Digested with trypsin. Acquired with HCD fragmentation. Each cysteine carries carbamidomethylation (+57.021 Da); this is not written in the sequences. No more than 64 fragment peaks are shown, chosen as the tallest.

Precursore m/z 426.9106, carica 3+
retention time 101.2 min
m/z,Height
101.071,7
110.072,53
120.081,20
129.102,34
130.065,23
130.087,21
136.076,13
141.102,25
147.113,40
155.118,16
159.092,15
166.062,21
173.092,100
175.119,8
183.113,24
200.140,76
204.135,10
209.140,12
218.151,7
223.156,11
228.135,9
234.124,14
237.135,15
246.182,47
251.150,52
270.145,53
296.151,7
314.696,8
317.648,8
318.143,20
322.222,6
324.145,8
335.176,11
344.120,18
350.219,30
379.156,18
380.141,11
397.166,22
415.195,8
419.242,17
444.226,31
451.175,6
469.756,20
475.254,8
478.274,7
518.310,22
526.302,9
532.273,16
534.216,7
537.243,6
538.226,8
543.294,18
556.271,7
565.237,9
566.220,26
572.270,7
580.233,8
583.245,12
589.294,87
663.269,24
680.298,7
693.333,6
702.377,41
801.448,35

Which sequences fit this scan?
NIIHVIGGNDVK 0.99

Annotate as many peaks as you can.
147.113 y_1 +K, 246.182 y_2 +V, 475.254 y_4 +ND, 532.273 y_5 +G, 589.294 y_6 +G, 702.377 y_7 +I, 801.448 y_8 +V, 469.756 y_9^2 +H, 526.302 y_10^2 +I, 228.135 b_2 +NI, 478.274 b_4 +IH, 129.102 y_1-18, 130.087 y_1-17, 572.270 y_6-17, 200.140 a_2, 344.120 internal-GGND, 350.219 internal-IHV, 110.072 H immonium

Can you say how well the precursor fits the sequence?
Taking 426.9103 as the calculated m/z, the error equals +0.6 ppm.

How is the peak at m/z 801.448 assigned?
For m/z 801.448, the assignment is y_8: the last 8 residues (VIGGNDVK), charge 1+.